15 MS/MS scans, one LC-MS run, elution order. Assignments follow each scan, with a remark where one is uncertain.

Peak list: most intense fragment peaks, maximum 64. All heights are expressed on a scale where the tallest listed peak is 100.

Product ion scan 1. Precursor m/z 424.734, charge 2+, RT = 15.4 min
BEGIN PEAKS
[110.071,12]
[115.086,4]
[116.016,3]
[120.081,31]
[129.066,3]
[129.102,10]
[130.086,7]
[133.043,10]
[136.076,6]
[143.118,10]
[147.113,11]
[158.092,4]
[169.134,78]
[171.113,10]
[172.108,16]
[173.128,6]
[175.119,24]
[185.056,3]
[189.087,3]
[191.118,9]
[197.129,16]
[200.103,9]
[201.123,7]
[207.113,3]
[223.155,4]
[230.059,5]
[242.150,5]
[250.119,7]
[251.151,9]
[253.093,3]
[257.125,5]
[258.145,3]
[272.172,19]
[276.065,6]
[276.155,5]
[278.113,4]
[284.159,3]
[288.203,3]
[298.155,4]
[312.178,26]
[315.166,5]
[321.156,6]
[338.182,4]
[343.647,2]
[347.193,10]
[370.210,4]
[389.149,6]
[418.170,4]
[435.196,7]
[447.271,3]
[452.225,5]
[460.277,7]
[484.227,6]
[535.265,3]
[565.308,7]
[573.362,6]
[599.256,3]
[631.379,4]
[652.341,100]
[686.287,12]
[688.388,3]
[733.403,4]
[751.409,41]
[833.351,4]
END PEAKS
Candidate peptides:
1. PVSINYR, 99%
Backbone bonds with an ion: 6 of 6
Identified fragments: 136.076 [immonium Y]; 158.092 [y1-NH3]; 169.134 [a2]; 173.128 [internal-SI-CO]; 175.119 [y1]; 197.129 [b2]; 201.123 [internal-SI]; 250.119 [internal-NY-CO]; 278.113 [internal-NY]; 284.159 [b3]; 315.166 [internal-SIN]; 321.156 [y2-NH3]; 338.182 [y2]; 435.196 [y3-NH3]; 452.225 [y3]; 565.308 [y4]; 652.341 [y5]; 733.403 [y6-H2O]; 751.409 [y6]

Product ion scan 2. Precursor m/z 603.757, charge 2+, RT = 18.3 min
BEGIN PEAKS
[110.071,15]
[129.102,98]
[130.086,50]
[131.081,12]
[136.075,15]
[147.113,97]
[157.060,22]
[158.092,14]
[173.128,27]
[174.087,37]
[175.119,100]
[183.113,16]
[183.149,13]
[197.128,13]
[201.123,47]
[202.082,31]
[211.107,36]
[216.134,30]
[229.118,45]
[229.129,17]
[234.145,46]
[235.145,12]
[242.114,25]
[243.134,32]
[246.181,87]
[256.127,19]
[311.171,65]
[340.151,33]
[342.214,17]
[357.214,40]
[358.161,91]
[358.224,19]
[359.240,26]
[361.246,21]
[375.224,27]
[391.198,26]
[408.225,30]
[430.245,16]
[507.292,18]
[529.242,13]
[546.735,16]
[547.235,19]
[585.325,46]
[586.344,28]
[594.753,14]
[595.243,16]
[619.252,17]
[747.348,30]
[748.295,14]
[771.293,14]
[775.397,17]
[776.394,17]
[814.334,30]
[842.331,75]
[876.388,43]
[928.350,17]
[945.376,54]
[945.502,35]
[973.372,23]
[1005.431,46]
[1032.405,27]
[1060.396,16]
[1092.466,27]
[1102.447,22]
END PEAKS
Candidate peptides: no reliable match

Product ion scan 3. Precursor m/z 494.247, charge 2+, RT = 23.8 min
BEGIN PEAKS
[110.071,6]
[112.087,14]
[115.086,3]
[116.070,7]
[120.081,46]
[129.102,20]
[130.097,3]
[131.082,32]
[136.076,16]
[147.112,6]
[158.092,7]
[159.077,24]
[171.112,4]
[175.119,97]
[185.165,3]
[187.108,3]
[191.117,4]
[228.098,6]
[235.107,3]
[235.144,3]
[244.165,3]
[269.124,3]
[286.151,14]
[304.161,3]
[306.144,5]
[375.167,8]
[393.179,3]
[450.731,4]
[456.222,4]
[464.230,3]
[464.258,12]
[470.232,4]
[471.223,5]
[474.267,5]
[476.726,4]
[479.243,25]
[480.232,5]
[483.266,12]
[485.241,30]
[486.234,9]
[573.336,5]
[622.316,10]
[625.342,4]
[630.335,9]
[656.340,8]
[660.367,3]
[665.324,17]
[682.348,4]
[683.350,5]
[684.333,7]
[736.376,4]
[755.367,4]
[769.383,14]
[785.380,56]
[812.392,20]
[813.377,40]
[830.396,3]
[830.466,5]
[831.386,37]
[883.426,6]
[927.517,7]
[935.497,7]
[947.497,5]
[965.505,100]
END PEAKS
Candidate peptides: no reliable match

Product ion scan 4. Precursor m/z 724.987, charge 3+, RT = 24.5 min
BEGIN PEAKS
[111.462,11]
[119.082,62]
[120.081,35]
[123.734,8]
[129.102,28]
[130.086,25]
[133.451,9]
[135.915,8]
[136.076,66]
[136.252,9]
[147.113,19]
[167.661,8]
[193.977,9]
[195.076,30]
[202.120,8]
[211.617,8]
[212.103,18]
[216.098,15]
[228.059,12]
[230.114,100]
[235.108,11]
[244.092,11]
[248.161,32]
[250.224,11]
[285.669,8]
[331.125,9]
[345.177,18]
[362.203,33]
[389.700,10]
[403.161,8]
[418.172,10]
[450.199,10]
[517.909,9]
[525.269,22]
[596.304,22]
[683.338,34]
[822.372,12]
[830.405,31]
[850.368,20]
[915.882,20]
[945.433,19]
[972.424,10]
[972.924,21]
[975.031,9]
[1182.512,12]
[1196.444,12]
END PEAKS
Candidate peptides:
1. TQLNQNEYSQDFSAYNTK and a sodium ion in place of a proton (+21.982 Da), position not fixed by the fragments, 90%
Identified fragments: 120.081 [immonium F]; 129.102 [y1-H2O]; 130.086 [y1-NH3]; 136.076 [immonium Y]; 147.113 [y1]; 202.120 [a2]; 212.103 [b2-H2O]; 216.098 [internal-SQ]; 230.114 [b2]; 235.108 [internal-FS]; 244.092 [internal-QD]; 248.161 [y2]; 331.125 [internal-SQD]; 345.177 [y3-NH3]; 362.203 [y3]; 450.199 [internal-AYNT]; 525.269 [y4]; 596.304 [y5]; 683.338 [y6]; 822.372 [a7]; 830.405 [y7]; 850.368 [b7]; 915.882 [y15²⁺]; 945.433 [y8]; 972.424 [y16²⁺]; 972.924 [y16²⁺ 13C]

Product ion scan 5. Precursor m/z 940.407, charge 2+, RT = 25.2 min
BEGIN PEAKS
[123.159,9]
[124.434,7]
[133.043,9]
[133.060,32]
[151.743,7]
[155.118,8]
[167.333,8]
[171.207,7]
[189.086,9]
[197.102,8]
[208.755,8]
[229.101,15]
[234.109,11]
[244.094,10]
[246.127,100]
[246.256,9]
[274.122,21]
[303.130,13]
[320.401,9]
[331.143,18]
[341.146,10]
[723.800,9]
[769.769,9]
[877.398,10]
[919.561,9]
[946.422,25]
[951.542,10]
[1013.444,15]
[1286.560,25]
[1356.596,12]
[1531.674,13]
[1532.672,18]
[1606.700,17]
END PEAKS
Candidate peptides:
1. C(+57.02)LGGEWSRPQDC(+57.02)ISTN, 90%
Backbone bonds with an ion: 7 of 15
Identified fragments: 133.043 [a1]; 133.060 [y1]; 189.086 [internal-ST]; 234.109 [y2]; 244.094 [internal-QD]; 246.127 [a2]; 274.122 [b2]; 303.130 [y3-H2O]; 331.143 [b3]; 341.146 [internal-PQD]; 723.800 [b12²⁺]; 946.422 [b8]; 1286.560 [b11]; 1531.674 [y13-H2O]; 1532.672 [y13-H2O 13C]; 1606.700 [y14]

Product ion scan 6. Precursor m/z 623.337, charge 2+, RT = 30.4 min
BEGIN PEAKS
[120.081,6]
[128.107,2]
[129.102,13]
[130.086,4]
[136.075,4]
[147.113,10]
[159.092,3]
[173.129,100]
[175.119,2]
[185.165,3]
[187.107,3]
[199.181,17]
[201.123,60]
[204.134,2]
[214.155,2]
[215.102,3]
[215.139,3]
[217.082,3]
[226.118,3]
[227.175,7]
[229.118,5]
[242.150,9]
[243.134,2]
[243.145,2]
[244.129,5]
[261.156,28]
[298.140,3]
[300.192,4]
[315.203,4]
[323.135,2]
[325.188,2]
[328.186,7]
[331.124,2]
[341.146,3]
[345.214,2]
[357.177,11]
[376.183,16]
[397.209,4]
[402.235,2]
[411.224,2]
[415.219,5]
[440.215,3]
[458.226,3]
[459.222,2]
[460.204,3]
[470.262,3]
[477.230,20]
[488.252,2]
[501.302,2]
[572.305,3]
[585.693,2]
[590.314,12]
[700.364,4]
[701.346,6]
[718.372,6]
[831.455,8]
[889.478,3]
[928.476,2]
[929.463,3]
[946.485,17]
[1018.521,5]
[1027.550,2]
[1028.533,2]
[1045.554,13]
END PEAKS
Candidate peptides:
1. SLVDLQLTN(+0.98)NK, 99%
Backbone bonds with an ion: 9 of 10
Identified fragments: 129.102 [y1-H2O]; 130.086 [y1-NH3]; 147.113 [y1]; 173.129 [a2]; 187.107 [internal-VD-CO]; 201.123 [b2]; 214.155 [internal-LQ-CO]; 215.102 [internal-VD]; 215.139 [internal-LT]; 217.082 [internal-TN(+0.98)]; 229.118 [internal-DL]; 242.150 [internal-LQ]; 243.145 [y2-H2O]; 244.129 [y2-NH3]; 261.156 [y2]; 300.192 [b3]; 328.186 [internal-LVD]; 331.124 [internal-TN(+0.98)N]; 357.177 [internal-DLQ]; 376.183 [y3]; 397.209 [b4-H2O]; 415.219 [b4]; 458.226 [internal-QLTN(+0.98)]; 459.222 [y4-H2O]; 460.204 [y4-NH3]; 470.262 [internal-DLQL]; 477.230 [y4]; 572.305 [y5-H2O]; 590.314 [y5]; 700.364 [y6-H2O]; 701.346 [y6-NH3]; 718.372 [y6]; 831.455 [y7]; 928.476 [y8-H2O]; 929.463 [y8-NH3]; 946.485 [y8]; 1027.550 [y9-H2O]; 1028.533 [y9-NH3]; 1045.554 [y9]

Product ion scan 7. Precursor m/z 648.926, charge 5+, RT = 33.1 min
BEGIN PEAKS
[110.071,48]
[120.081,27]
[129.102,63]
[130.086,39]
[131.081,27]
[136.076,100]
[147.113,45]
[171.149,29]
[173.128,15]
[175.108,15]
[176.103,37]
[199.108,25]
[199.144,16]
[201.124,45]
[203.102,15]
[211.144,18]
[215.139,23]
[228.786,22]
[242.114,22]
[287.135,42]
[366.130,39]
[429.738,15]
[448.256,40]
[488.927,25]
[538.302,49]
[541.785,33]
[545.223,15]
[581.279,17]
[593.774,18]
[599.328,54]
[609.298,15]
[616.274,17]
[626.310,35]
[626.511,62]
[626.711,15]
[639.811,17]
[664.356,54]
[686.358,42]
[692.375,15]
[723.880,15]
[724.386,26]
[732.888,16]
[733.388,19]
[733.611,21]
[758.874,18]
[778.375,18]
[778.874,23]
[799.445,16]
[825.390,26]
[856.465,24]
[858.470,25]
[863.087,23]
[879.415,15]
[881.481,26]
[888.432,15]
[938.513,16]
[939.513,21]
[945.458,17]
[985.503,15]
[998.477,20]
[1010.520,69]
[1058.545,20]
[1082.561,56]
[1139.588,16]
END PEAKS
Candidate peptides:
1. LPTTLELGHC(+57.02)IIHAEN(+0.98)DDKPEGLSPNVNR, 80%
Identified fragments: 110.071 [immonium H]; 211.144 [b2]; 541.785 [y10²⁺]; 599.328 [y5]; 626.310 [y28⁵⁺]; 626.511 [y28⁵⁺ 13C]; 626.711 [y28⁵⁺ 13C2]; 686.358 [y6]; 778.375 [y14²⁺]; 778.874 [y14²⁺ 13C]; 799.445 [y7]; 856.465 [y8]; 985.503 [y9]; 1082.561 [y10]

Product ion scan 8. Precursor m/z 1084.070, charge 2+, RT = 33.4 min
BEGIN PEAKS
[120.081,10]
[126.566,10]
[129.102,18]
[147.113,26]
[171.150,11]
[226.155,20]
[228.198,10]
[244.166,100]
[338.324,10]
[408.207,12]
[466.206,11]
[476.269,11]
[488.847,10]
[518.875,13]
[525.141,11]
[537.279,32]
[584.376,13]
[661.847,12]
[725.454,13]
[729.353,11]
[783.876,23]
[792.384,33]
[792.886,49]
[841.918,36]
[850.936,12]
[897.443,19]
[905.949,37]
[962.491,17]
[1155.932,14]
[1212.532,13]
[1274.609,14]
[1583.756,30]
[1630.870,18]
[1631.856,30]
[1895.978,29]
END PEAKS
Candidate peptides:
1. VVNHSPQPQNVVFDVQIPK with a sodium ion in place of a proton (+21.982 Da) (unlocalised), 40%
Identified fragments: 120.081 [immonium F]; 129.102 [y1-H2O]; 147.113 [y1]; 171.150 [a2]; 226.155 [y2-H2O]; 244.166 [y2]; 537.279 [b5]; 584.376 [y5]; 783.876 [b14-NH3²⁺]; 792.384 [b14²⁺]; 792.886 [b14²⁺ 13C]; 841.918 [b15²⁺]; 850.936 [y15-NH3²⁺]; 897.443 [b16-NH3²⁺]; 905.949 [b16²⁺]; 962.491 [b17²⁺]; 1583.756 [b14]; 1630.870 [y14]

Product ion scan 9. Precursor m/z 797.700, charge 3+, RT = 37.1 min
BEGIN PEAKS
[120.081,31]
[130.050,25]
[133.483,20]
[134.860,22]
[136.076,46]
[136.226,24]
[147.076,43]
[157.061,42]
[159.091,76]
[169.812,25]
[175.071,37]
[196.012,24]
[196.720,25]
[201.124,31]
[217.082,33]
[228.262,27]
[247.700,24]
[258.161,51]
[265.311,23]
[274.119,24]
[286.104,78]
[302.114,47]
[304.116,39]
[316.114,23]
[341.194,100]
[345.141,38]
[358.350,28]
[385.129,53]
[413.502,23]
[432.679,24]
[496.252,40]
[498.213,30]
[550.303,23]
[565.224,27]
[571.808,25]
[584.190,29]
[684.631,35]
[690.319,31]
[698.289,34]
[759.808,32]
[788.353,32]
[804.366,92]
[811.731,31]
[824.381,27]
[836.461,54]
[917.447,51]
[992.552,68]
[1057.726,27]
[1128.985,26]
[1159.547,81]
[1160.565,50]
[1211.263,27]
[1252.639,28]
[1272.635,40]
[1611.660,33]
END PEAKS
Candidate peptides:
1. SSEADWVTDQLNQINYADH(+57.02)K, 35%
Identified fragments: 136.076 [immonium Y]; 147.076 [a2]; 157.061 [b2-H2O]; 159.091 [immonium W]; 175.071 [b2]; 286.104 [b3-H2O]; 304.116 [b3]; 316.114 [internal-EAD]; 341.194 [y2]; 345.141 [internal-TDQ]; 690.319 [y5]; 804.366 [y6]; 917.447 [y7]; 1159.547 [y9]; 1272.635 [y10]

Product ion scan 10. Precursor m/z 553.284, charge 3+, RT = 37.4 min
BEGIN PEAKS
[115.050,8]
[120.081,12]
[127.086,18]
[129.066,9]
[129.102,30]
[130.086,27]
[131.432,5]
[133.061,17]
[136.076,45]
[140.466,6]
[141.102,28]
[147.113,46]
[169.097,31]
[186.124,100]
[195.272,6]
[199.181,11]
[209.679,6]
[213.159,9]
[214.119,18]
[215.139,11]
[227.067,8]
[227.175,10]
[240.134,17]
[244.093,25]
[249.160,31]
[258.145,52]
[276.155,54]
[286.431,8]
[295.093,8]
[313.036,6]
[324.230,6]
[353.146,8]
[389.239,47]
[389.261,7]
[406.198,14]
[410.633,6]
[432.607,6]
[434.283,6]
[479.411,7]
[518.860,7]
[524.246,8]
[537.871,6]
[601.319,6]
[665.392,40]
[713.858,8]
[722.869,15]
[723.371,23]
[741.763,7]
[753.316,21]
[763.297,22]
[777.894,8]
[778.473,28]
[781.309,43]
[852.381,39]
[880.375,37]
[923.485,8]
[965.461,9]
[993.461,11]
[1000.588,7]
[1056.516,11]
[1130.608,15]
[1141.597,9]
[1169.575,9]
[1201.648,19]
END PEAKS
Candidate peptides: unidentified

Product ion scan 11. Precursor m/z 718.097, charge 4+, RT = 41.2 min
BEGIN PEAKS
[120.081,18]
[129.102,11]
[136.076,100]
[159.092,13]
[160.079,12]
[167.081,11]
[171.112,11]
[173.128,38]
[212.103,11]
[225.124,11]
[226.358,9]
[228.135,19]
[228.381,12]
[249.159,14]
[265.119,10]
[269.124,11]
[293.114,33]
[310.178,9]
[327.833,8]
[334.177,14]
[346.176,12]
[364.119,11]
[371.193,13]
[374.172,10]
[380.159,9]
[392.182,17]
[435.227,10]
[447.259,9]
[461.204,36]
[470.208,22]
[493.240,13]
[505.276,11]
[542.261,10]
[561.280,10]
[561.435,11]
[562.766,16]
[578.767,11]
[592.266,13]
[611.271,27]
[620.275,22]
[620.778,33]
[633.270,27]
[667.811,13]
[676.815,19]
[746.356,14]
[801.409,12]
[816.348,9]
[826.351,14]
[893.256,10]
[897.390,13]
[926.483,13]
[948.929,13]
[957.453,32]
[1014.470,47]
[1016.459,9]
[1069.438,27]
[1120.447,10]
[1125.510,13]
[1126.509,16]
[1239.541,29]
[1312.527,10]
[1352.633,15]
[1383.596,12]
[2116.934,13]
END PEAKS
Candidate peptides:
1. SLGPHSC(+57.02)SAN(+0.98)GLGLYLVQGPNLYC(+57.02)YK, 85%
Backbone bonds with an ion: 11 of 25
Identified fragments: 129.102 [y1-H2O]; 136.076 [immonium Y]; 171.112 [internal-LG]; 173.128 [a2]; 212.103 [internal-PN]; 228.135 [internal-VQ]; 269.124 [internal-GPN]; 310.178 [y2]; 334.177 [internal-GLY]; 447.259 [internal-LGLY]; 470.208 [y3]; 561.280 [b6-H2O]; 611.271 [b13-H2O²⁺]; 620.275 [b13²⁺]; 620.778 [b13²⁺ 13C]; 633.270 [y4]; 667.811 [b14-H2O²⁺]; 676.815 [b14²⁺]; 746.356 [y5]; 826.351 [b8]; 897.390 [b9]; 957.453 [y7]; 1014.470 [y8]; 1069.438 [b11]; 1125.510 [y9-NH3]; 1126.509 [y9-NH3 13C]; 1239.541 [b13]; 1352.633 [b14]

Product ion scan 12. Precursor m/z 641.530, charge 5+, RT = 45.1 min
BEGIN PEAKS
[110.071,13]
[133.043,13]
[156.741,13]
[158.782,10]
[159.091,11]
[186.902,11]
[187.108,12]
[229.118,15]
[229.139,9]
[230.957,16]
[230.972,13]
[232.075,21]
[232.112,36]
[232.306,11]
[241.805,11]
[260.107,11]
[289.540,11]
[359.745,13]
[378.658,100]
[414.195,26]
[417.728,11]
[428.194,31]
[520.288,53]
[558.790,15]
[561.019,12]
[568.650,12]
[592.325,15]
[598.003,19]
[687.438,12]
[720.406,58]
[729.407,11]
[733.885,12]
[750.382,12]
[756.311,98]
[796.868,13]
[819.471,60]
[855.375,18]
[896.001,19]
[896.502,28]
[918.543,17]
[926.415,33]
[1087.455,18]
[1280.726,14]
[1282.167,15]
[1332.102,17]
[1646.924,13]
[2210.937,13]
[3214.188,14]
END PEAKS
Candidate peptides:
1. (+26.02)-SC(+57.02)RPNDVAC(+57.02)VLDPVHTISHTVVSLPTFR, 35%
Identified fragments: 110.071 [immonium H]; 133.043 [immonium C(cam)]; 187.108 [internal-VS]; 229.118 [internal-LD]; 232.075 [internal-AC(+57.02)]; 232.112 [internal-C(+57.02)V-CO]; 260.107 [internal-C(+57.02)V]; 378.658 [b6²⁺]; 414.195 [internal-C(+57.02)RP]; 428.194 [b7²⁺]; 520.288 [y4]; 720.406 [y6]; 729.407 [y13²⁺]; 756.311 [b6]; 796.868 [b14-NH3²⁺]; 819.471 [y7]; 855.375 [b7]; 896.001 [y16²⁺]; 896.502 [y16²⁺ 13C]; 918.543 [y8]; 926.415 [b8]; 1282.167 [y23²⁺]

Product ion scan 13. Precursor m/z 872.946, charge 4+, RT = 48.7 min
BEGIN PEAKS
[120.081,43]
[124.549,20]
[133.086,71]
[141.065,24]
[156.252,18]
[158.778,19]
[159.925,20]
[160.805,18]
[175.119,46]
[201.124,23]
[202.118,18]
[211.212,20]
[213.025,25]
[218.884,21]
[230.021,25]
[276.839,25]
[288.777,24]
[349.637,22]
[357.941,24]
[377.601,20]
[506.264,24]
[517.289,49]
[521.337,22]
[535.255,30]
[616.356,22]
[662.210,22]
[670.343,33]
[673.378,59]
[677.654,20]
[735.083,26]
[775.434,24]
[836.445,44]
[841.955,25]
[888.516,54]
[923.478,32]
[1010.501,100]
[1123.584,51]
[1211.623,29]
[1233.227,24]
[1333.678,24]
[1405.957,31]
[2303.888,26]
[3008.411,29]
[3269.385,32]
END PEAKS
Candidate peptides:
1. ESGPSLVKPSQTLSLTC(+57.02)TVSGFSLSSYGVGWVR as its M+2 isotope, 90%
Backbone bonds with an ion: 10 of 32
Identified fragments: 120.081 [immonium F]; 175.119 [y1]; 517.289 [y4]; 616.356 [y5]; 670.343 [b7]; 673.378 [y6]; 836.445 [y7]; 923.478 [y8]; 1010.501 [y9]; 1123.584 [y10]; 1211.623 [b12]

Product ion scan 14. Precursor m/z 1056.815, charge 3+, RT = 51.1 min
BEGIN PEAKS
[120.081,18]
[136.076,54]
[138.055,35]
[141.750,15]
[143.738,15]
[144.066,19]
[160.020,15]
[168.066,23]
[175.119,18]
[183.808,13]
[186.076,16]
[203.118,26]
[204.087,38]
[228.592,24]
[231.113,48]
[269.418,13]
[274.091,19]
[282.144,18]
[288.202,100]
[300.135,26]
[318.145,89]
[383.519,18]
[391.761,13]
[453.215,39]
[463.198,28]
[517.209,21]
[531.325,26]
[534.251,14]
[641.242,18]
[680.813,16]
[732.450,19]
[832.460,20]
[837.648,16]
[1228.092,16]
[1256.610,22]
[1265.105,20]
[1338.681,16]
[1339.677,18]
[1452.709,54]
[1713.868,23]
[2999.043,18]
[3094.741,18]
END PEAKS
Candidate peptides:
1. (+26.02)-FGSYC(+57.02)PTTC(+57.02)GIADFLNNYQTSVDKDLR, 40%
Identified fragments: 120.081 [immonium F]; 136.076 [immonium Y]; 175.119 [y1]; 203.118 [a2]; 231.113 [b2]; 288.202 [y2]; 300.135 [b3-H2O]; 318.145 [b3]; 463.198 [b4-H2O]; 517.209 [internal-PTTC(+57.02)G]; 531.325 [y4]; 641.242 [b5]; 832.460 [y7]; 1452.709 [y12]

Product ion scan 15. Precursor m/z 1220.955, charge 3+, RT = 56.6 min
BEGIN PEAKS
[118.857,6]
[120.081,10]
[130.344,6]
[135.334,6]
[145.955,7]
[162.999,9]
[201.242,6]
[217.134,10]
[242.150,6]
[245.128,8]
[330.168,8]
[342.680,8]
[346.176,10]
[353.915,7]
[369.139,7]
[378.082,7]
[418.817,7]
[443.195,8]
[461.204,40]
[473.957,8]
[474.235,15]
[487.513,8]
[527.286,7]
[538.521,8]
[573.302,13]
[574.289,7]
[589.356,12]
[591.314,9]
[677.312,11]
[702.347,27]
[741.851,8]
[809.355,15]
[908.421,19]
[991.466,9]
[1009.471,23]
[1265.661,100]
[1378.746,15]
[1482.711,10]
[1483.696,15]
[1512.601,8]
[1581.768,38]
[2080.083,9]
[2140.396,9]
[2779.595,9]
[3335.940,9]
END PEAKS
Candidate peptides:
1. NN(+0.98)QNSIHVTPTFQVPFTDLQIPSYTLDLSEIK, 35%
2. N(+0.98)NQNSIHVTPTFQVPFTDLQIPSYTLDLSEIK, 25%
3. NNQN(+0.98)SIHVTPTFQVPFTDLQIPSYTLDLSEIK, 25%
Identified fragments for the leading candidate: 120.081 [immonium F]; 217.134 [internal-PF-CO]; 242.150 [internal-LQ]; 245.128 [internal-PF]; 330.168 [internal-TDL]; 346.176 [internal-PTF]; 461.204 [internal-PFTD]; 474.235 [internal-PTFQ]; 573.302 [internal-PTFQV]; 574.289 [internal-PFTDL]; 589.356 [y5]; 677.312 [internal-PSYTLD]; 702.347 [internal-PFTDLQ]; 741.851 [b13²⁺]; 809.355 [b7]; 908.421 [b8]; 991.466 [b9-H2O]; 1009.471 [b9]; 1265.661 [y11]; 1378.746 [y12]; 1482.711 [b13]; 1581.768 [b14]; 2080.083 [y18]

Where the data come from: The digesting enzyme was trypsin. The instrument used was Q Exactive.